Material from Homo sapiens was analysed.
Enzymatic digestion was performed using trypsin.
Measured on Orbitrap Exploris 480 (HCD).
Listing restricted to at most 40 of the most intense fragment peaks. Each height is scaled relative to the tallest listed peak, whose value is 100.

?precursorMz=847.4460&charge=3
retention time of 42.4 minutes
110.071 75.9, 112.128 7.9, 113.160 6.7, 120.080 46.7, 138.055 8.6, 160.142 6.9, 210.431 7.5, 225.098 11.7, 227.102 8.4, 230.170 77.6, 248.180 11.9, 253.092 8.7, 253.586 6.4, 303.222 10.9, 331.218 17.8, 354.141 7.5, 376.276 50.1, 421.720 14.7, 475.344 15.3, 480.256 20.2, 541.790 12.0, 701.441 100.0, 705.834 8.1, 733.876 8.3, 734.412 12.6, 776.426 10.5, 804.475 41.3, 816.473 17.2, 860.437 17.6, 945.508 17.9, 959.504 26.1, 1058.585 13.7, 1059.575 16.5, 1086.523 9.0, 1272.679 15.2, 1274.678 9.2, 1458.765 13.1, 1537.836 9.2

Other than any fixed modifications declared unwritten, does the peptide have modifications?
Yes, namely a TMT 6/10/11-plex tag on the N-terminus and a TMT 6/10/11-plex tag on K19.

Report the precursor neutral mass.
2539.316 Da [(m/z − 1.00728) × 3].

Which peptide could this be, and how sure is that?
#1 (+229.16)-TPEVTCVVVDVSHEDPEVK(+229.16) [firm]

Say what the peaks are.
110.071 H immonium; 225.098 int(SH); 227.102 int(PE); 230.170 tag ion; 303.222 a1; 331.218 b1; 354.141 int(SHE); 376.276 y1; 475.344 y2; 541.790 y7^2+; 701.441 y4; 816.473 y5; 860.437 b6; 945.508 y6; 959.504 b7; 1058.585 b8; 1272.679 b10; 1458.765 b12

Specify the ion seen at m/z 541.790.
For m/z 541.790, the assignment is y7^2+: the last 7 residues (HEDPEVK), charge 2+.

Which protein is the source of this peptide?
Immunoglobulin gamma-1 heavy chain (P0DOX5), residues 258 to 276; number of other genes with the same peptide: 1.

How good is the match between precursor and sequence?
Computed m/z 847.4488, giving -3.3 ppm error.

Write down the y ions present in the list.
y1, y2, y4, y5, y6 and y7.